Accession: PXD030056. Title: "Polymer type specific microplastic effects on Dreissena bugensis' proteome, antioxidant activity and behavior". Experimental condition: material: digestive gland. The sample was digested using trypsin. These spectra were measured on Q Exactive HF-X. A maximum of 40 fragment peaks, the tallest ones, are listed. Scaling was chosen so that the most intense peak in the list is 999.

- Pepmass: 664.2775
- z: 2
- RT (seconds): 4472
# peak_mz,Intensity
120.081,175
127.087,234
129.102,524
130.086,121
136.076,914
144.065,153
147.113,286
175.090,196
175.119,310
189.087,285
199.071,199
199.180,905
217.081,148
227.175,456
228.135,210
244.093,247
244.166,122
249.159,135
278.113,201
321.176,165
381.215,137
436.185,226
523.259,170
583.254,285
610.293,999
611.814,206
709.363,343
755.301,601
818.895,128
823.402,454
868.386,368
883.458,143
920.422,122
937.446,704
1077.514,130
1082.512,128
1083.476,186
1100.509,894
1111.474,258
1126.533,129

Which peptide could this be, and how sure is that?
- DTGGELGDFC[Carbamidomethyl]EK	0.99

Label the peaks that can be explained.
Imm-F 120.08
y1-H2O+ 129.10
y1-NH3+ 130.09
y1+ 147.11
a2+ 189.09
b2-H2O+ 199.07
b2+ 217.08
int(GGE) 244.09
y3+ 436.19
y4+ 583.25
y6+ 755.30
y7+ 868.39
y10+ 1111.47